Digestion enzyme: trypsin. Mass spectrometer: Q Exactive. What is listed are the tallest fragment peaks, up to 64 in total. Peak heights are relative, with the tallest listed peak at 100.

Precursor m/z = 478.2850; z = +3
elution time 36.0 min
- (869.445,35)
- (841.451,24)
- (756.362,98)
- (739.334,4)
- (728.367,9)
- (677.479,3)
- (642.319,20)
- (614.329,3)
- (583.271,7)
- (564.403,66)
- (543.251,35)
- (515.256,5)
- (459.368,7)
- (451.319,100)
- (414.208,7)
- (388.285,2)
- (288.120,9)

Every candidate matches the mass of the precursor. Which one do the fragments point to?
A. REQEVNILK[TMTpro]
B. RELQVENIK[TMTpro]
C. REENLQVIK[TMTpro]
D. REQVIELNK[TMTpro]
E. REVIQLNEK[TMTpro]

Select A (REQEVNILK[TMTpro]). Ion matches (b and y): 7 for A, 3 for B, 4 for C, 2 for D and 1 for E.

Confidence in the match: very high
Marked peaks: 451.32 (y1), 756.36 (b6), 564.40 (y2), 543.25 (b4), 869.45 (b7), 841.45 (a7), 642.32 (b5), 728.37 (a6), 414.21 (b3), 515.26 (a4), 739.33 (b6-NH3), 614.33 (a5)